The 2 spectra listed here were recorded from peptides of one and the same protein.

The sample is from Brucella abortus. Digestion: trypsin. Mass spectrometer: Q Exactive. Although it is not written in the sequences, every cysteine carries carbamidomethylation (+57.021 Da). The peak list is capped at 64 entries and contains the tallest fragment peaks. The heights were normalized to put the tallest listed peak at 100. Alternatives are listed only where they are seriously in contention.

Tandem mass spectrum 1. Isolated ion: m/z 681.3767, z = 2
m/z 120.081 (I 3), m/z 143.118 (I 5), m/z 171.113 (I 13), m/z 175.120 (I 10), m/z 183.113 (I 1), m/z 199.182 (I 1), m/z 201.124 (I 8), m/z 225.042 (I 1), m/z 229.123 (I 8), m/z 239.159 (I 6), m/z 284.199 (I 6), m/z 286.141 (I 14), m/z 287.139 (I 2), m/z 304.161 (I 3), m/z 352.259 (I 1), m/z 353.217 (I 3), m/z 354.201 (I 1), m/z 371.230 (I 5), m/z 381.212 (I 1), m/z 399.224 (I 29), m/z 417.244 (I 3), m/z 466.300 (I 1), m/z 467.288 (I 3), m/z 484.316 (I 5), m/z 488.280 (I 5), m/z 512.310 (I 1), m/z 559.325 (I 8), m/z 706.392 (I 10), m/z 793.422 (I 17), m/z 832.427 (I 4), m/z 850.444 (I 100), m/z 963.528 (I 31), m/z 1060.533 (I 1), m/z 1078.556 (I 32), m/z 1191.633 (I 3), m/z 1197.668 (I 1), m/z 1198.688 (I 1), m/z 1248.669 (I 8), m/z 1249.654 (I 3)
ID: LGLDIGSFAALER (99%)
Annotated peaks:
- 120.081: imm(F)
- 143.118: a2
- 171.113: b2
- 175.120: y1
- 284.199: b3
- 286.141: internal-GLD
- 287.139: y2-NH3
- 304.161: y2
- 371.230: a4
- 381.212: b4-H2O
- 399.224: b4
- 417.244: y3
- 484.316: a5
- 488.280: y4
- 512.310: b5
- 559.325: y5
- 706.392: y6
- 793.422: y7
- 832.427: y8-H2O
- 850.444: y8
- 963.528: y9
- 1060.533: y10-H2O
- 1078.556: y10
- 1191.633: y11
- 1248.669: y12

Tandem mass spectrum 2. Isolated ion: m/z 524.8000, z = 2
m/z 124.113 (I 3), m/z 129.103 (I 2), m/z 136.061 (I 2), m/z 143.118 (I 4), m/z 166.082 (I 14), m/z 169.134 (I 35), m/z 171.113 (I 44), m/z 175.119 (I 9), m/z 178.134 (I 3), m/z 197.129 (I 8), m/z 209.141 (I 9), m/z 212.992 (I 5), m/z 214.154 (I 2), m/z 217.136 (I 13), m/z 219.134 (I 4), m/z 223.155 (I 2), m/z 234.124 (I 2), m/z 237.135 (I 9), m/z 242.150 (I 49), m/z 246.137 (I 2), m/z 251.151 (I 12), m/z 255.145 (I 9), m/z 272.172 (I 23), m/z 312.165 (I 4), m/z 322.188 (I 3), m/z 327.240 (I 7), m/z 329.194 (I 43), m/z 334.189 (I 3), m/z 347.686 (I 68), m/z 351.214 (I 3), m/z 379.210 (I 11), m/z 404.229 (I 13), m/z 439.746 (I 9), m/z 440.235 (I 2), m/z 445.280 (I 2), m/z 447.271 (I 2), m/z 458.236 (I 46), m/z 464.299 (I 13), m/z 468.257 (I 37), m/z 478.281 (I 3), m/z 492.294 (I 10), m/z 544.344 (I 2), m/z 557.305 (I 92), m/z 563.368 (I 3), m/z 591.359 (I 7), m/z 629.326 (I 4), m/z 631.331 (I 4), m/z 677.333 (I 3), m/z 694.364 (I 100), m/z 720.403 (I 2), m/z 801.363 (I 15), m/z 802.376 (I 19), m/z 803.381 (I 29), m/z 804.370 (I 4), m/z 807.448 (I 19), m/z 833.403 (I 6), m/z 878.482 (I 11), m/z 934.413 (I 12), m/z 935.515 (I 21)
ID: LGALHVEGPR (99%)
Annotated peaks:
- 143.118: a2
- 171.113: b2
- 175.119: y1
- 209.141: internal-HV-CO
- 214.154: a3
- 223.155: internal-LH-CO
- 237.135: internal-HV
- 242.150: b3
- 251.151: internal-LH
- 255.145: y2-NH3
- 272.172: y2
- 312.165: y3-NH3
- 322.188: internal-ALH
- 329.194: y3
- 347.686: y6 2+
- 379.210: internal-GALH
- 404.229: y7 2+
- 439.746: y8 2+
- 458.236: y4
- 464.299: a5
- 468.257: y9 2+
- 492.294: b5
- 557.305: y5
- 563.368: a6
- 591.359: b6
- 677.333: y6-NH3
- 694.364: y6
- 720.403: b7
- 807.448: y7
- 878.482: y8
- 935.515: y9

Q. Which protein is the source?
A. UbiH/COQ6 monooxygenase family (BruAb1_1875, Q57AZ7).

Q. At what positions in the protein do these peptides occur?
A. LGALHVEGPR (266-275), LGLDIGSFAALER (331-343).

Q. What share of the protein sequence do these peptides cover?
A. Coverage by residue: 23 of 414 (6%).